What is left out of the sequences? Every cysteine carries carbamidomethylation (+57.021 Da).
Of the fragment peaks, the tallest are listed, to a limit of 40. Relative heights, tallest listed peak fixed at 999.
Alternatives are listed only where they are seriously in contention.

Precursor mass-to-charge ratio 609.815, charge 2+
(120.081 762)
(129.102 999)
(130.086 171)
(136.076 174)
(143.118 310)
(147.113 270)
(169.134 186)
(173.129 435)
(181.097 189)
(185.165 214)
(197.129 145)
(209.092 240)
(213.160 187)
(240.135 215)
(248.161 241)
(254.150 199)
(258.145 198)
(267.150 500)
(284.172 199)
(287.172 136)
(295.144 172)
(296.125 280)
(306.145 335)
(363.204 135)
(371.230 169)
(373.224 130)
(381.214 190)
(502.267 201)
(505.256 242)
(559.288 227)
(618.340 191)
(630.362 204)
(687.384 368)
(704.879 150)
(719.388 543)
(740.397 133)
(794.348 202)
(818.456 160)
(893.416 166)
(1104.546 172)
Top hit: FFVDTPEVHK - toss-up; IGNDVTLGMAAR as its M+1 isotope - long shot
More than one sequence is compatible with the scan.
Identified fragments (top candidate): 120.081 [immonium F]; 129.102 [y1-H2O]; 130.086 [y1-NH3]; 147.113 [y1]; 267.150 [a2]; 284.172 [y2]; 295.144 [b2]

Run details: Sample origin: Fusobacterium nucleatum subsp. nucleatum ATCC 23726. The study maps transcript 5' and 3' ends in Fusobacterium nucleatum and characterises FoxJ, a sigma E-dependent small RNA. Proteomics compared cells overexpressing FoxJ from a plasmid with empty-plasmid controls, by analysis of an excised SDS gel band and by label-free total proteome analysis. Sample details: strain: ATCC 23726; material: cells; genome: NZ_CP028109.1. Cleavage enzyme: trypsin. Tandem mass spectra were obtained on Orbitrap Fusion by means of HCD fragmentation.